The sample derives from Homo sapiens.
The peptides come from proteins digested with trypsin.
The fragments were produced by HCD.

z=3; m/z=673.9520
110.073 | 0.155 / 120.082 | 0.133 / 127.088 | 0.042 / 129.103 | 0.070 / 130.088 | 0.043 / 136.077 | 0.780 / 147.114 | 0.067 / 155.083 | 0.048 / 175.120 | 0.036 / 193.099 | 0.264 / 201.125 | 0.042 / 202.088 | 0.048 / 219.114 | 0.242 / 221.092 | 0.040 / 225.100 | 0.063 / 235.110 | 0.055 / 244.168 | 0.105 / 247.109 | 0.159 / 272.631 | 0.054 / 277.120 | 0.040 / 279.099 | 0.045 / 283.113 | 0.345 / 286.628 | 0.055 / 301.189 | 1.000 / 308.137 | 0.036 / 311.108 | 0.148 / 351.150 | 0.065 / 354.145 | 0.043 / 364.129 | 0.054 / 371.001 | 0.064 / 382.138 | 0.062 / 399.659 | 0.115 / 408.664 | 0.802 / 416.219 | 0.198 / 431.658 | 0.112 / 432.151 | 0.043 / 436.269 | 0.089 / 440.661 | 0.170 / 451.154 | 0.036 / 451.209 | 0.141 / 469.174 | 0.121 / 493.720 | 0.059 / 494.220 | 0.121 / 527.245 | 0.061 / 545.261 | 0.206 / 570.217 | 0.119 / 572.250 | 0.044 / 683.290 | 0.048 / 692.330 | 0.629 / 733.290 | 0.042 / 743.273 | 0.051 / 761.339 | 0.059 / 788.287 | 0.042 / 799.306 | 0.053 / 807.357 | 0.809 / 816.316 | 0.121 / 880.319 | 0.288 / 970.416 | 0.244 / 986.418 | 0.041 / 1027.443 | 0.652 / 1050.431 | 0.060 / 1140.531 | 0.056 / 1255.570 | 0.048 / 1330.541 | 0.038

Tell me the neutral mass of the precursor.
Evaluating 3 × (m/z − 1.00728) gives 2018.834 Da.

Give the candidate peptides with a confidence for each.
1) M(ox)YTSHEDIGYDFEDGPK	99%

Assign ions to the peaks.
| m/z | ion |
|---|---|
| 301.189 | y3 |
| 807.357 | y7 |
| 136.077 | imm(Y) |
| 1027.443 | y9 |
| 692.330 | y6 |
| 283.113 | a2 |
| 880.319 | b7 |
| 193.099 | int GY-CO |
| 970.416 | y8 |
| 545.261 | y5 |
| 416.219 | y4 |
| 440.661 | b7^2+ |
| 247.109 | b2-CH4SO |
| 110.073 | imm(H) |
| 311.108 | b2 |
| 120.082 | imm(F) |
| 469.174 | int SHED |
| 816.316 | b7-CH4SO |
| 431.658 | b7-H2O^2+ |
| 244.168 | y2 |
| 129.103 | y1-H2O |
| 147.114 | y1 |
| 225.100 | int SH |
| 382.138 | int HED |
| 527.245 | y5-H2O |
| 1050.431 | b9 |
| 761.339 | y13^2+ |
| 1140.531 | y10 |
| 364.129 | int HED-H2O |
| 155.083 | int GP |
| 279.099 | int YD |
| 572.250 | b5-CH4SO |
| 354.145 | int SHE |
| 130.088 | y1-NH3 |
| 127.088 | int GP-CO |
| 221.092 | int GY |
| 277.120 | int FE |